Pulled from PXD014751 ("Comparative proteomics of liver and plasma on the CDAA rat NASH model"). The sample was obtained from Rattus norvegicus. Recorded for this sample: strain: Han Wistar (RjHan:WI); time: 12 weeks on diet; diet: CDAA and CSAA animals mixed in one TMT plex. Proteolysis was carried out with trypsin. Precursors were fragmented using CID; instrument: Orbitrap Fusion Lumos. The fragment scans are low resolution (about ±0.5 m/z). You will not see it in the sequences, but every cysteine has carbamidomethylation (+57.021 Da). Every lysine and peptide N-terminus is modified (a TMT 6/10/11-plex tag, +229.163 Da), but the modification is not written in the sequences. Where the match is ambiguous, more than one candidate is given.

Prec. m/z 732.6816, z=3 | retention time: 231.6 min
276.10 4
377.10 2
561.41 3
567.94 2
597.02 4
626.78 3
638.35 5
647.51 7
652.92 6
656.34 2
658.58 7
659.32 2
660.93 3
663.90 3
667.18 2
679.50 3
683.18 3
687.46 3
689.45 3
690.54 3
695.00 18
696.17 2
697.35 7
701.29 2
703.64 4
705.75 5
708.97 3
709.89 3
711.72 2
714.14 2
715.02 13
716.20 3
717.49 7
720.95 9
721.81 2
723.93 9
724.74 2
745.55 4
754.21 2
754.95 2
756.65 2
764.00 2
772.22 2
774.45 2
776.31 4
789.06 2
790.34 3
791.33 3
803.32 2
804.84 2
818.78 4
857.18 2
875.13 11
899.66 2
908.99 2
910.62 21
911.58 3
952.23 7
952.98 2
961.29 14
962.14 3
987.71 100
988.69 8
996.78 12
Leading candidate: M(ox)QEQDEDATLTQLATAW, probability 80%
Neutral mass: 2195.023 Da
Peaks accounted for:
- 276.10: y2
- 689.45: y6
- 695.00: b10-H2O++
- 790.34: y7
- 875.13: b13++
- 910.62: b14++
- 961.29: b15++
- 987.71: b16-H2O++
- 996.78: b16++